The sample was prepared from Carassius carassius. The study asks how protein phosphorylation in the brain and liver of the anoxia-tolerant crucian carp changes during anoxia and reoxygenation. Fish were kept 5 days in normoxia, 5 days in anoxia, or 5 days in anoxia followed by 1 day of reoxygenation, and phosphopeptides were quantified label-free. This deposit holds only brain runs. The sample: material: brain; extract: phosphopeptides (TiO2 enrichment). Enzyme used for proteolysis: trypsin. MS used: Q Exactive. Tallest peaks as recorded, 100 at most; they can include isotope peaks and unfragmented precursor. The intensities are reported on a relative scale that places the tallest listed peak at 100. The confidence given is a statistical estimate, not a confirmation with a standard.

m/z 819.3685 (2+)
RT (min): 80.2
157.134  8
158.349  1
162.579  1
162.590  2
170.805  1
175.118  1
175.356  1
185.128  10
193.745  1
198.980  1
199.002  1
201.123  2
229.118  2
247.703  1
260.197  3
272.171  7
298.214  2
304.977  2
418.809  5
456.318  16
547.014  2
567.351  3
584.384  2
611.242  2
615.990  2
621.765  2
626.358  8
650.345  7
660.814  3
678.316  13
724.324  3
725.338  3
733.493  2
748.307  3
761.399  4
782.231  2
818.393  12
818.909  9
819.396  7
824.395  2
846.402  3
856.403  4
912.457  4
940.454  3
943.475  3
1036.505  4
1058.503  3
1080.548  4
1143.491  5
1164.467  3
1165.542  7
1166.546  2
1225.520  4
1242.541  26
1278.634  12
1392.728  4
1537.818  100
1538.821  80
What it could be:
#1 AIIDS[Phospho]DDEDQPIVK [very strong]
Error: -0.5 ppm; Intensity explained: 21%; Cleavages seen: 7 of 13; Neutral mass: 1636.722 Da; Order not shown by the fragments: A1-I2, D7-D9, P11-K14
Explained peaks:
m/z 1242.541: y11-H3PO4
m/z 456.318: y4
m/z 678.316: y12-H3PO4++
m/z 185.128: b2
m/z 157.134: a2
m/z 1225.520: y10
m/z 1058.503: y9
m/z 943.475: y8
m/z 567.351: y5-NH3
m/z 584.384: y5
m/z 298.214: b3